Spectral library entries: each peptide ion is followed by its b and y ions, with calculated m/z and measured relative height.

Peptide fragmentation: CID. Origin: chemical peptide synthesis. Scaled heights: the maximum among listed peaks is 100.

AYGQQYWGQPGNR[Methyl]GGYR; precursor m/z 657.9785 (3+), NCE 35
235.108 5 b2
292.129 2 b3
397.207 2 y7++
420.188 5 b4
445.733 52 y8++
452.225 1 y4
509.762 9 y9++
538.273 52 y10++
548.246 8 b5
622.342 8 y5
631.313 32 y11++
711.310 6 b6
712.845 30 y12++
760.855 1 b13++
776.874 26 y13++
793.406 2 y7
817.877 1 b15++
840.903 4 y14++
869.414 100 y15++
897.389 7 b7
899.408 1 b16++
950.945 2 y16++
954.410 2 b8
1082.469 6 b9

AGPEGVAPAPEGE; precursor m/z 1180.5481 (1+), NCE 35
431.177 33 y4
502.214 4 y5
511.251 4 b6
582.288 11 b7
599.267 100 y6
670.304 61 y7
679.341 5 b8
750.378 61 b9
769.373 2 y8
826.394 11 y9
976.473 33 b11
1033.495 10 b12
1052.490 27 y11
1109.511 2 y12

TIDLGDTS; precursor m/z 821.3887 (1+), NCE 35
330.166 12 b3
443.250 13 b4
492.230 22 y5
500.271 11 b5
607.257 39 y6
615.298 41 b6
716.346 100 b7

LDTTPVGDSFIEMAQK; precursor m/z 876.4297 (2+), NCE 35
275.171 2 y2
330.166 2 b3
346.208 5 y3
431.214 5 b4
477.249 9 y4
528.266 1 b5
606.292 15 y5
612.800 2 y11++
627.335 6 b6
661.326 83 y12++
684.356 2 b7
711.850 11 y13++
719.376 8 y6
762.374 10 y14++
799.383 6 b8
819.888 3 y15++
866.444 5 y7
953.476 15 y8
1033.484 3 b10
1068.503 10 y9
1125.525 40 y10
1146.568 5 b11
1224.593 4 y11
1275.610 5 b12
1321.646 100 y12
1406.651 4 b13
1422.693 3 y13
1477.688 4 b14
1523.741 1 y14
1605.746 3 b15

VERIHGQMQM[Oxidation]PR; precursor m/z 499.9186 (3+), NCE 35
175.119 4 y1
229.118 4 b2
272.172 16 y2
274.136 2 y4++
318.185 34 b5++
339.657 8 y5++
346.696 14 b6++
385.219 18 b3
403.686 3 y6++
410.725 100 b7++
419.207 15 y3
432.197 11 y7++
476.245 25 b8++
540.274 18 b9++
547.266 40 y4
557.268 4 y9++
613.792 13 b10++
635.362 89 b5
662.318 2 b11++
678.306 56 y5
692.384 19 b6
699.840 28 y11++
806.365 8 y6
820.442 7 b7
863.386 21 y7
951.483 2 b8

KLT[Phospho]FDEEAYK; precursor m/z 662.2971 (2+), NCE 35
242.186 42 b2
310.176 11 y2
381.213 22 y3
407.673 1 b6++
423.200 14 b3
472.194 17 b7++
510.256 19 y4
541.708 2 y8++
570.269 8 b4
598.250 5 y9++
639.298 43 y5
685.296 17 b5
754.325 26 y6
814.338 9 b6
901.394 100 y7
943.381 13 b7
1014.418 16 b8
1082.408 15 y8
1177.481 17 b9
1195.492 10 y9

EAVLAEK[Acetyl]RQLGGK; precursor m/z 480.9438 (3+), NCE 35
261.156 6 y3
329.703 4 y6++
374.240 2 y4
414.756 26 y7++
470.267 16 b8++
514.796 100 y9++
571.338 51 y10++
620.872 8 y11++